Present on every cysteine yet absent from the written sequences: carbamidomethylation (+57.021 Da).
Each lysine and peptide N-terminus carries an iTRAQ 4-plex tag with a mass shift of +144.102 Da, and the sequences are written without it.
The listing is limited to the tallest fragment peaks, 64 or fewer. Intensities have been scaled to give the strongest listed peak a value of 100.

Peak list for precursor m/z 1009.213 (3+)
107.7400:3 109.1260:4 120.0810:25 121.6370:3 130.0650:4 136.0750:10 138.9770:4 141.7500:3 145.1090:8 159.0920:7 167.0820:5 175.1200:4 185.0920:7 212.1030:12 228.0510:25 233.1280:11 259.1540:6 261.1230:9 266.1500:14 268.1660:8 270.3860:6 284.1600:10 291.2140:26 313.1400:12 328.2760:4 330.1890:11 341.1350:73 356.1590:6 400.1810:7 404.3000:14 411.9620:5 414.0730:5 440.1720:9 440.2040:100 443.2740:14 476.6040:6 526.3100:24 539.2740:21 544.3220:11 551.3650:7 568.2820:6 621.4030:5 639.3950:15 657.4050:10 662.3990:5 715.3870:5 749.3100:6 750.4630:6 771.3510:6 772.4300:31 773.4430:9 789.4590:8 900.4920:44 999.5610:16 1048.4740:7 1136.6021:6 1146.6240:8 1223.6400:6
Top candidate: GQLTIDQVFPYPSVLSEEQAQFLK 99%
Modified residues: only the fixed ones | Chemical formula: C134[13C]6H217N31[15N]2O41 | Calculated monoisotopic mass: 3024.6052 Da | From protein: Very long-chain specific acyl-CoA dehydrogenase, mitochondrial (Acadvl, P50544) | Precursor neutral mass: 3024.617 Da
Identified fragments:
  120.08 immonium F
  136.08 immonium Y
  145.11 tag ion
  266.15 internal PSV-H2O
  284.16 internal PSV
  291.21 y1
  330.19 b2
  404.30 y2
  443.27 b3
  526.31 b4-H2O
  544.32 b4
  551.37 y3
  639.40 b5-H2O
  657.41 b5
  662.40 y4-NH3
  750.46 y5
  772.43 b6
  900.49 b7
  999.56 b8
  1136.60 y8
  1146.62 b9
  1223.64 y9

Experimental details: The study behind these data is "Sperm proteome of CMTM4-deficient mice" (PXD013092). Species sampled: Mus musculus. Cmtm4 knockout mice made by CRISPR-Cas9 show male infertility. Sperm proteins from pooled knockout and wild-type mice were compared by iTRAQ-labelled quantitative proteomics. Digestion of the proteins employed trypsin. The experiment used Q Exactive as its mass spectrometer.